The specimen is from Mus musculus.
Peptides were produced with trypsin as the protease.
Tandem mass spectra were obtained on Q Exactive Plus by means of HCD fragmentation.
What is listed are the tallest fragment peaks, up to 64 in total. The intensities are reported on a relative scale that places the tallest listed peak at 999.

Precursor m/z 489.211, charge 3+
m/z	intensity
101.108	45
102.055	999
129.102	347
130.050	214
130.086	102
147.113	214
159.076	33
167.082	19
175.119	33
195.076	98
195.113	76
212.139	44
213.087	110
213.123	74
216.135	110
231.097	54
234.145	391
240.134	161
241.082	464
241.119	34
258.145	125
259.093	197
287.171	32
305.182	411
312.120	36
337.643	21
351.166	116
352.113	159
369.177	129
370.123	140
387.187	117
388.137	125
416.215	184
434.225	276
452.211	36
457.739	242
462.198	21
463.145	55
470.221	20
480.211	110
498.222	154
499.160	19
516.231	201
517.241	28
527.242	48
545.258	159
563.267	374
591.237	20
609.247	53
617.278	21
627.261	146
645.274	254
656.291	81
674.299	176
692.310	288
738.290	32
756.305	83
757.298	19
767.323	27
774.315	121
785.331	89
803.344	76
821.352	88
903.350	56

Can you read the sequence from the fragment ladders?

A neutral mass of 1464.611 Da follows from the precursor at m/z 489.211 with charge 3+.

y ladder from the C-terminus, baseline water + proton = 19.018:
y1 147.113: +128.095 = K
y2 234.145: +87.032 = S
y3 305.182: +71.037 = A
y4 434.225: +129.043 = E
y5 563.267: +129.042 = E
y6 692.310: +129.043 = E
y7 821.352: +129.042 = E
Taking the last y ion from MH+ leaves 644.27 = residues not identified by this step

b ions, from the N-terminus, starting at a proton (1.007):
b2 258.145: +257.138 = possibly E + K, or R + T
b3 387.187: +129.042 = E
b4 516.231: +129.044 = E
b5 645.274: +129.043 = E
b6 774.315: +129.041 = E
b7 903.350: +129.035 = E

That gives [257.138 Da]EEEEEEEASK; these steps do not settle the rest.

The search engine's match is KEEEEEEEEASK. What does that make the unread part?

257.138: KE, 257.138 by calculation
Peptide mass: 1464.610 Da (calculated).

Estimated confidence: 0.98
Ion assignments:
imm(E) 102.055
int EE-H2O 241.082
y(3) 305.182
y(2) 234.145
y(5) 563.267
y(1)-H2O 129.102
y(6) 692.310
y(4) 434.225
b(5) 645.274
y(1) 147.113
b(4) 516.231
int EE 259.093
y(4)-H2O 416.215
y(6)-H2O 674.299
b(2)-H2O 240.134
y(5)-H2O 545.258
b(4)-H2O 498.222
b(5)-H2O 627.261
int EEE-H2O 370.123
b(3)-H2O 369.177
int EEE 388.137
b(2) 258.145
b(6) 774.315
b(3) 387.187
y(2)-H2O 216.135
y(1)-NH3 130.086
y(7) 821.352
b(6)-H2O 756.305
y(7)-H2O 803.344
b(7) 903.350
int EE-CO 231.097
a(1) 101.108
b(2)-NH3 241.119
int AS 159.076
y(3)-H2O 287.171
a(5) 617.278